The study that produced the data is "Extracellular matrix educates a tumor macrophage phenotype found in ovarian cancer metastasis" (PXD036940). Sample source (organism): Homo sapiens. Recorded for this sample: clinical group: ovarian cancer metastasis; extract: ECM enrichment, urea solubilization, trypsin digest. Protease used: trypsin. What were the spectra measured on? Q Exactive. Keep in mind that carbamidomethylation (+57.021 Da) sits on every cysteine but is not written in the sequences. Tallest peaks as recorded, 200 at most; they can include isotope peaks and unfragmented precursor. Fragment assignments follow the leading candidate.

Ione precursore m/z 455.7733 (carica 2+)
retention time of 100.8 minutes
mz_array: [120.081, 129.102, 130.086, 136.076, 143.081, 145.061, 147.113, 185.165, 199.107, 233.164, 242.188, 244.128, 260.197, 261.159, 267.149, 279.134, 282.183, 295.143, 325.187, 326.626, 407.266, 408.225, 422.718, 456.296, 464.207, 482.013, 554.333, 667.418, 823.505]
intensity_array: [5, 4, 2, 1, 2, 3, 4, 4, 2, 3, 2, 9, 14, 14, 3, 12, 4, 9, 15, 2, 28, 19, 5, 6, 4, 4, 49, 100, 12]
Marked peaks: 147.11 is y1; 260.20 is y2; 407.27 is y3; 554.33 is y4; 667.42 is y5; 823.51 is y7; 145.06 is b2; 244.13 is b3; 129.10 is y1-H2O; 130.09 is y1-NH3; 242.19 is y2-H2O; 233.16 is LF-CO internal; 261.16 is LF internal; 267.15 is FF-CO internal; 295.14 is FF internal; 408.23 is LFF internal; 120.08 is Imm-F
Ranking: {"SGVLFFLK": "99%"}
Molecular formula: C46H71N9O10
Bonds covered: 7 of 7
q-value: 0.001
Cleavage: one end was not made by the enzyme